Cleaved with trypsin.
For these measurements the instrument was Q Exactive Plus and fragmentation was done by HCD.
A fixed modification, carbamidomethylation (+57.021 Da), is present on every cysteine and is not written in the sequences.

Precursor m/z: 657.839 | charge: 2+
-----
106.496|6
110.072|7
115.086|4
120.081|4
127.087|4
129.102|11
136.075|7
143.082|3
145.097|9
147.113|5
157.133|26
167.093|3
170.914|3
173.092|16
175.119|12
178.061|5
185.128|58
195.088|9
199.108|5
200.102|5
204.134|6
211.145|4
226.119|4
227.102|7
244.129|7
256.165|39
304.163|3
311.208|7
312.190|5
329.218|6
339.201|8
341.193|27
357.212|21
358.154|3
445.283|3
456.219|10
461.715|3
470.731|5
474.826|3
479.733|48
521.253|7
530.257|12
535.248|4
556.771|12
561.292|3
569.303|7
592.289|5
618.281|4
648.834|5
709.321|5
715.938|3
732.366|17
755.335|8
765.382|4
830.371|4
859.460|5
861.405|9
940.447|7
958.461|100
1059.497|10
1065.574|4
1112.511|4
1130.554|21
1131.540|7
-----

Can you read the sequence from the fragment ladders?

The neutral mass calculated from the precursor m/z 657.839 and charge 2+ is 1313.663 Da.

From the C-terminus, the y series, with water plus one proton (19.018) as its origin:
y1 147.113: +128.095 = K
y2 204.134: +57.021 = G
y3 341.193: +137.059 = H
y4 456.219: +115.026 = D
y5 569.303: +113.084 = L/I
y6 732.366: +163.063 = Y
y7 861.405: +129.039 = E
y8 958.461: +97.056 = P
y10 1130.554: +172.093 = tentatively A + T, order unknown
Remaining mass between the last y ion and MH+: 184.12 = tentatively A + L/I, order unknown

b-ion series, N-terminus onward, starting at 1.007 (a proton):
b2 185.128: +184.121 = tentatively A + L/I, order unknown
b3 256.165: +71.037 = A
b4 357.212: +101.047 = T
b 859.460: +502.248 = a gap of unknown composition

Together the steps give [184.121 Da]ATPEYLDHGK, with each open stretch written as its mass. Any L could be I.

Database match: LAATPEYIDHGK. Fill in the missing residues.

LA weighs 184.121, for the gap of 184.121.
Total: 1313.662 Da calculated, 1313.663 Da from the precursor.

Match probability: 99%
Peak annotations: 110.072 = immonium H, 115.086 = int(AA-CO), 129.102 = y1-H2O, 136.075 = immonium Y, 143.082 = int(AA), 145.097 = int(AT-CO), 147.113 = y1, 157.133 = a2, 167.093 = int(HG-CO), 173.092 = int(AT), 185.128 = b2, 195.088 = int(HG), 199.108 = int(TP), 204.134 = y2, 226.119 = int(AAT-H2O), 227.102 = int(PE), 244.129 = int(AAT), 256.165 = b3, 329.218 = a4, 339.201 = b4-H2O, 341.193 = y3, 357.212 = b4, 456.219 = y4, 470.731 = y8-H2O^2+, 479.733 = y8^2+, 521.253 = y9-H2O^2+, 530.257 = y9^2+, 556.771 = y10-H2O^2+, 569.303 = y5, 592.289 = y11-H2O^2+, 648.834 = parent-H2O^2+, 732.366 = y6, 755.335 = int(PEYIDH), 859.460 = b8, 861.405 = y7, 940.447 = y8-H2O, 958.461 = y8, 1130.554 = y10